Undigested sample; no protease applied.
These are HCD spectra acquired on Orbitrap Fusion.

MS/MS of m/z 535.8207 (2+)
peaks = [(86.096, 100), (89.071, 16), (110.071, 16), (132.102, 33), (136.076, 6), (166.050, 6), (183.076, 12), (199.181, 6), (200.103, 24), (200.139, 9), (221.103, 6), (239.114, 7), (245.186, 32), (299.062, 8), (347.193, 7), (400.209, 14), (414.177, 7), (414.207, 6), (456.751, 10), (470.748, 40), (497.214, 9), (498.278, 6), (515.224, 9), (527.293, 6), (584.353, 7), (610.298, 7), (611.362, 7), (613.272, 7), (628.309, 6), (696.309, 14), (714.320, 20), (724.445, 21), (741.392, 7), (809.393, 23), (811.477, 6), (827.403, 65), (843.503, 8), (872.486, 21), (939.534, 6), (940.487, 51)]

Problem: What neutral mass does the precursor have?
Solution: Take the m/z, subtract 1.00728, multiply what remains by 2, and you get 1069.627 Da.

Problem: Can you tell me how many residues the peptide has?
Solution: 9 residues in total.

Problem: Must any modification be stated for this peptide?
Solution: The answer is no.

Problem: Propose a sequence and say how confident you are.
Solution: NLNRLISQI
Estimated probability: 99%

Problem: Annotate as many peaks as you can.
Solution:
86.10,imm L/I
132.10,y1
200.14,a2
347.19,y3
498.28,b4
611.36,b5
724.45,b6
811.48,b7
843.50,y7
939.53,b8
Probable second peptide in the scan: AQFEHTILL, charge 2, m/z 536.30; its peaks: b2 200.10, y2 245.19, b5 613.27, b6 714.32, b7 827.40, y7 872.49, b8 940.49